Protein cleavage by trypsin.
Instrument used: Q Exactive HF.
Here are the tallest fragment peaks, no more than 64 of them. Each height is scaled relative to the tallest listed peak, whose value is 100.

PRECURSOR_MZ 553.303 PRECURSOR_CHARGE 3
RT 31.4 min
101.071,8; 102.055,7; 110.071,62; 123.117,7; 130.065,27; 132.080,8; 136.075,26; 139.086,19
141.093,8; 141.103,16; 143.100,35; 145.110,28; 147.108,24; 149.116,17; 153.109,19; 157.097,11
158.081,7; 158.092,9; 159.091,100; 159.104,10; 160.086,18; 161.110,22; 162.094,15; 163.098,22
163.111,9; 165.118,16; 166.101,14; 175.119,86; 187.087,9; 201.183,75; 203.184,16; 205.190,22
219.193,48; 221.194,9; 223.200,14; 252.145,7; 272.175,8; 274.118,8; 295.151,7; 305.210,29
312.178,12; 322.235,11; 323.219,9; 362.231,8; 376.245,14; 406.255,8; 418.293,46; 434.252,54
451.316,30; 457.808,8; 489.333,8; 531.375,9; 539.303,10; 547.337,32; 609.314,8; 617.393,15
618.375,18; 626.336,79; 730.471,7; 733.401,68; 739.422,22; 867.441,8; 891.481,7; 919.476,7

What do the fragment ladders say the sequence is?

In neutral form, the 3+ precursor at m/z 553.303 has a mass of 1656.887 Da.

y ladder as read from the C-terminus, with water plus a proton (19.018) as the base:
y1 175.119: +156.101 = R
y2 312.178: +137.059 = H
y4 539.303: +227.125 = a gap consistent with A + R, or L/I + N, or Q + V
y5 626.336: +87.033 = S
y6 739.422: +113.086 = L/I
Subtract the last y ion from the whole peptide (MH+): 918.47 = an open gap

We read the b series from the N-terminus, starting from a proton (1.007):
b1 434.252: +433.245 = E with the terminal +304.21
b2 547.337: +113.085 = L/I
b3 618.375: +71.038 = A
b4 733.401: +115.026 = D
b5 919.476: +186.075 = W

Partial sequence: (+304.21)-ELADWLS(227.125 Da)HR. I and L are not distinguished.

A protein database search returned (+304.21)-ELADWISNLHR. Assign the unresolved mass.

- NL: calculated 227.127, observed 227.125
Whole peptide: calculated 1656.889 Da, measured 1656.887.

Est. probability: 99%
Assigned peaks: 159.091: imm(W), 175.119: y1+, 626.336: y5+, 733.401: b4+, 110.071: imm(H), 434.252: b1+, 547.337: b2+, 305.210: intact tag, 739.422: y6+, 618.375: b3+, 312.178: y2+, 539.303: y4+, 158.092: y1-NH3+, 609.314: y5-NH3+, 406.255: a1+, 919.476: b5+, 295.151: y2-NH3+, 102.055: imm(E), 891.481: a5+